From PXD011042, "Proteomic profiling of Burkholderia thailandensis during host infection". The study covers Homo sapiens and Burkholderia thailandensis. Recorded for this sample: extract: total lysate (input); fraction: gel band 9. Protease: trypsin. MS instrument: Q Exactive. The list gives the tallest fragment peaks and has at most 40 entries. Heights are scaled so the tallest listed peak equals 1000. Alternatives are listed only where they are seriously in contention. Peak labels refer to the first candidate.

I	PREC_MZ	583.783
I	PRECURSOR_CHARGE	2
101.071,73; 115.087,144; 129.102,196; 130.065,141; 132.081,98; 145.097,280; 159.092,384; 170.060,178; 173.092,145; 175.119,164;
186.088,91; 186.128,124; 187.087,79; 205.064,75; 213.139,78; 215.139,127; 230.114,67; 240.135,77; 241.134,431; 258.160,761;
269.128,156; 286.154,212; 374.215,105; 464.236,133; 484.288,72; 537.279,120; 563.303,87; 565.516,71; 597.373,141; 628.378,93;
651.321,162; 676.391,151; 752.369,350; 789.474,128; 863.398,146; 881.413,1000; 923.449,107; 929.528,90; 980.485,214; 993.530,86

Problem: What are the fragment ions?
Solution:
ion	m/z
y1	175.119
y3	374.215
y4	537.279
y5	651.321
y6	752.369
y7	881.413
y8	980.485
b2	286.154
y7-H2O	863.398
a2	258.160
immonium Q	101.071
immonium W	159.092

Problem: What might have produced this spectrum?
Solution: WVETNYAQR
ID confidence: almost certain
Lower-ranked matches: none

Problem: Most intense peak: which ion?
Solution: m/z: 881.413 | Ion: y7 | Description: the last 7 residues (ETNYAQR), charge 1+

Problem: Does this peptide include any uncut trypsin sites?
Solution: Missed sites: 0.

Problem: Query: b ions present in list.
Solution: b2.

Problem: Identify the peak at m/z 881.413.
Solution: The signal at m/z 881.413 corresponds to y7, namely the last 7 residues (ETNYAQR), charge 1+.